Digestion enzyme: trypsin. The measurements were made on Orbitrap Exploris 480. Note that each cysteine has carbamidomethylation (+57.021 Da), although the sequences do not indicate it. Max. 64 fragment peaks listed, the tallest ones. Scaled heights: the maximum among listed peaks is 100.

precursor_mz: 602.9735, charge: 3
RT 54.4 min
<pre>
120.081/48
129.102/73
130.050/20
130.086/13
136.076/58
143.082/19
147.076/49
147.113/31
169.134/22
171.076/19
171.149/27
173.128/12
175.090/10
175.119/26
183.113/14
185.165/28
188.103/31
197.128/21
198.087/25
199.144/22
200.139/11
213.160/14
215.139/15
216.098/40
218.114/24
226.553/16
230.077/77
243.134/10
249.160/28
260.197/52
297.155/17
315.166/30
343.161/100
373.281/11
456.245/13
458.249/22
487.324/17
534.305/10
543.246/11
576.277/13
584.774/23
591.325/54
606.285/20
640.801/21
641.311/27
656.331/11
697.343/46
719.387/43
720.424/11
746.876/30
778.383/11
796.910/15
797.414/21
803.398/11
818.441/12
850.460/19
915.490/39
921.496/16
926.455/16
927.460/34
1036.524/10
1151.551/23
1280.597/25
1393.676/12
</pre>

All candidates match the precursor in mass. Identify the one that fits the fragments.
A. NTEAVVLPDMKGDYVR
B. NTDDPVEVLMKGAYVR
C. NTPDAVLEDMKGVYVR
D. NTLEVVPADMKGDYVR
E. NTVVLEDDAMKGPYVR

E - NTVVLEDDAMKGPYVR. Matches (b and y ions) = 2 for A, 2 for B, 2 for C, 4 for D and 15 for E.

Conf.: confident
Annotation: 136.076 (immonium Y), 591.325 (y5), 697.343 (y12^2+), 216.098 (b2), 188.103 (a2), 746.876 (y13^2+), 315.166 (b3), 175.119 (y1), 198.087 (b2-H2O), 1280.597 (y11), 1151.551 (y10), 640.801 (y11^2+), 850.460 (y7), 297.155 (b3-H2O), 921.496 (y8), 576.277 (y10^2+), 1393.676 (y12), 1036.524 (y9), 534.305 (y4)